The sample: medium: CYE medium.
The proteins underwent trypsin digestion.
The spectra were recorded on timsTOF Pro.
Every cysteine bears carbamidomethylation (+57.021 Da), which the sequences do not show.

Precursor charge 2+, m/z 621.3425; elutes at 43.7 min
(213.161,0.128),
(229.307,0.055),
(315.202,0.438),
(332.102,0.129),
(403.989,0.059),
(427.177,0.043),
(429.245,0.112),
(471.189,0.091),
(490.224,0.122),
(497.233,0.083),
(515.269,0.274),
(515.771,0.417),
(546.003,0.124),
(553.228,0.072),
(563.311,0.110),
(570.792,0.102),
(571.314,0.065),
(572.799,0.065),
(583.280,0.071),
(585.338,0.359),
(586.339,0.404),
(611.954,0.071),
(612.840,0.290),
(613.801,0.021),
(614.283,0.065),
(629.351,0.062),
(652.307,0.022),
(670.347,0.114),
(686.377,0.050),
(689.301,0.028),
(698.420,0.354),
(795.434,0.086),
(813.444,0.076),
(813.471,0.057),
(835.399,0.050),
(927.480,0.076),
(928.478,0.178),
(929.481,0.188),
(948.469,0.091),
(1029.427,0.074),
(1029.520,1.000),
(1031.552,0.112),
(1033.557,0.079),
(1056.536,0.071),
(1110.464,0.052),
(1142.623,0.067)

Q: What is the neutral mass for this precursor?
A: A neutral mass of 1240.670 Da follows from (m/z − 1.00728) × 2.

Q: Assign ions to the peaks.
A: 315.20 -> y3+, 429.25 -> y4+, 585.34 -> y6+, 698.42 -> y7+, 928.48 -> y9+, 1029.52 -> y10+, 515.27 -> y10++, 1142.62 -> y11+, 213.16 -> b2+, 813.44 -> b8+, 927.48 -> b9+, 795.43 -> b8-H2O+, 929.48 -> y9+ isotope

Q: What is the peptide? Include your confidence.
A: VLTN(+0.98)DLGVNPAK
Probability correct: 99%

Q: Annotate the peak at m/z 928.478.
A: m/z 928.478 is assigned as y9+, that is, the last 9 residues (NDLGVNPAK), charge 1+.